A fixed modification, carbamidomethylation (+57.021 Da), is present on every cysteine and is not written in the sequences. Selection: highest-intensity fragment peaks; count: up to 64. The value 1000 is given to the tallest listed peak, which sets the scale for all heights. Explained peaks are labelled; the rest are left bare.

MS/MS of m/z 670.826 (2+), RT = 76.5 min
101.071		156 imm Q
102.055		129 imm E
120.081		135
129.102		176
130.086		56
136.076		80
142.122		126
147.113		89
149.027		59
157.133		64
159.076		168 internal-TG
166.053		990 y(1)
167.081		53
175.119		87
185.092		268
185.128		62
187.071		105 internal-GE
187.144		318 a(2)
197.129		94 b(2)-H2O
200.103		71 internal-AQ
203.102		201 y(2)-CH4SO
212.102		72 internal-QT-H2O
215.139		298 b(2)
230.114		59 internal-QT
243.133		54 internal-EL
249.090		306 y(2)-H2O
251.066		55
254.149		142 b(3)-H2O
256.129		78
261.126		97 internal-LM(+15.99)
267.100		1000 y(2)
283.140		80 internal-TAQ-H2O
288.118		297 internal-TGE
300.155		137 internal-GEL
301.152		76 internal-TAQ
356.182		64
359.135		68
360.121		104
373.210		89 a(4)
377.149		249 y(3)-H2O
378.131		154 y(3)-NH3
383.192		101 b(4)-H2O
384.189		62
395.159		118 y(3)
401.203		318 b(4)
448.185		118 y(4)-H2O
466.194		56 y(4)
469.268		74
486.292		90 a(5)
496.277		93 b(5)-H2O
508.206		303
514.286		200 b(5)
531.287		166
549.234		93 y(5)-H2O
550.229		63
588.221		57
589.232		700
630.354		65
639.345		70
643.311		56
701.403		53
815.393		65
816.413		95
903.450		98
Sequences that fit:
* ITGELLM(+15.99)TAQTM(+15.99) (confidence 0.99)
Modifications: oxidation on M7 and oxidation on M12; Molecular formula: C55H97N13O21S2; Calculated monoisotopic mass: 1339.6363 Da; Bonds covered: 7 of 11; Taxon: Chlorella vulgaris; Measured neutral mass: 1339.637 Da; Order not fixed by the main ion series: I1-T2, G3-E4, L6-T8

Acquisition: The specimen is from Chlorella vulgaris. Enzyme: trypsin. Spectra were acquired by HCD fragmentation; the instrument was Q Exactive.